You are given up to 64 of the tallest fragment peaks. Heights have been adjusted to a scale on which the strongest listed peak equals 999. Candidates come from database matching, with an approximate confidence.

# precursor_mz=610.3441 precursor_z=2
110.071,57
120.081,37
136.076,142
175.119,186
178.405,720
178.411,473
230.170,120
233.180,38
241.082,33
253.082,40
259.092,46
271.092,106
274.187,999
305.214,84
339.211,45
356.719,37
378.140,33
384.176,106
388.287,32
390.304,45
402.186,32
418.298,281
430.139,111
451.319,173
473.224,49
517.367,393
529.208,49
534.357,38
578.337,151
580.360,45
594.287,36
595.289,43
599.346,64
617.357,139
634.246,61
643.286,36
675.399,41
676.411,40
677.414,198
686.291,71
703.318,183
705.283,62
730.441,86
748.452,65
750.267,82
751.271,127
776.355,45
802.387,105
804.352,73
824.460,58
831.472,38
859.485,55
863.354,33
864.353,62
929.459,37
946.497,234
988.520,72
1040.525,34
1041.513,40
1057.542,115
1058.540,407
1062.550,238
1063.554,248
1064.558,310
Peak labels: {"y2+": 274.187, "b2+": 517.367, "b1+": 418.298, "b6+": 946.497, "y1+": 175.119, "y6+": 703.318, "int(PGC(+57.02)D)": 430.139, "y7+": 802.387, "whole tag": 305.214, "y6-NH3+": 686.291, "int(PGC(+57.02)DV)": 529.208, "a1+": 390.304, "b5+": 831.472}
ID: (+304.21)-LVPGC(+57.02)DVR, probability 0.95
Mods: a TMTpro tag on the N-terminus and carbamidomethylation on C5; Molecular formula: C46[13C]7H91N13[15N]2O15S; Error: +1.7 ppm; Intensity explained: 34%; Cleavages seen: 5 of 7; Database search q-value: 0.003; Protein: Hexokinase-2 (HK2, P52789); Location: 434-441; Protein's organism: Homo sapiens; Neutral mass: 1218.674 Da; Order taken from the database: P3-C5

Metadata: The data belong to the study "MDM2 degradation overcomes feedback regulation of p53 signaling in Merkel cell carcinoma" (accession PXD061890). The material is from Homo sapiens. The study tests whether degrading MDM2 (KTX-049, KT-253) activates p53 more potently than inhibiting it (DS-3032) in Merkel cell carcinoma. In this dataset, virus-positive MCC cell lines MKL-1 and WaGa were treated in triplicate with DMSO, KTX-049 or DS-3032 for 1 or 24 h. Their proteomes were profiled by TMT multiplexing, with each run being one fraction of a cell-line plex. Peptides were generated by digestion with trypsin. MS2 spectra: HCD, acquired on Orbitrap Fusion Lumos.